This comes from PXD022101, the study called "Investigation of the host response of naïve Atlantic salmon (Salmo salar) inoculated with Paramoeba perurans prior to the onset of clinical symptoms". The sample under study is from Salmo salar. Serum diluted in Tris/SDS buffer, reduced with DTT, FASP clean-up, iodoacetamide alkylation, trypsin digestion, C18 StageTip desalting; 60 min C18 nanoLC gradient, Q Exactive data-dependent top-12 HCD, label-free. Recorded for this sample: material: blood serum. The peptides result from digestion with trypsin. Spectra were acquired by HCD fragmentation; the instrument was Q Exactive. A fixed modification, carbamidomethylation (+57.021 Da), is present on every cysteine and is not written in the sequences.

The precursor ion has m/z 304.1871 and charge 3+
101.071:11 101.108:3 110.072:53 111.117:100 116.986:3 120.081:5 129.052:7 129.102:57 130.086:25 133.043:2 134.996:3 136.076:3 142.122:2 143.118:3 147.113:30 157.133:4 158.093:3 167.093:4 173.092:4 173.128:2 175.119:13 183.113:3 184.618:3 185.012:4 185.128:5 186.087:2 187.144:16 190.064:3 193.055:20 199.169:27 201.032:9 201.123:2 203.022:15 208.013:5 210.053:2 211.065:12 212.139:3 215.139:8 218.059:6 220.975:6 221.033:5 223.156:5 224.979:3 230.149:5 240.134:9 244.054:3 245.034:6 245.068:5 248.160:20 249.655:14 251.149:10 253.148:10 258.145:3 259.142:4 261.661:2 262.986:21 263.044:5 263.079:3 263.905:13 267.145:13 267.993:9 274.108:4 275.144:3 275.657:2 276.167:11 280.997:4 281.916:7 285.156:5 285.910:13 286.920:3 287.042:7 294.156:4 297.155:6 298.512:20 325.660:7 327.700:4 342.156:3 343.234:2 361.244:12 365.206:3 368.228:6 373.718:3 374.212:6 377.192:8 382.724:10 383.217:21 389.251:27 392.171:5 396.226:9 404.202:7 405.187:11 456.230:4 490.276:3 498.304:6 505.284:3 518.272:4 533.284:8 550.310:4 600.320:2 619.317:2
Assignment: KQGVHLTK
P(correct): 0.99
Other contenders: none
Molecular formula: C40H71N13O11
Error: -0.1 ppm
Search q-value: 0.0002
Protein: Complement C4-B (LOC106581002, A0A1S3NRS7)
Location: 1316-1323
Species: Salmo salar
Neutral mass: 909.539 Da
Interpreted peaks: 101.071 immonium Q, 101.108 a1, 110.072 immonium H, 120.081 b2-H2O++, 129.102 y1-H2O, 130.086 y1-NH3, 147.113 y1, 230.149 y2-H2O, 240.134 b2-NH3, 248.160 y2, 249.655 y4++, 267.145 b5-NH3++, 275.657 b5++, 285.156 int(QGV), 294.156 int(GVH), 297.155 b3-NH3, 298.512 p-NH3+++, 327.700 y6++, 343.234 y3-H2O, 361.244 y3, 373.718 b7-H2O++, 374.212 b7-NH3++, 382.724 b7++, 383.217 y7-NH3++, 396.226 b4-NH3, 498.304 y4, 533.284 b5-NH3, 550.310 b5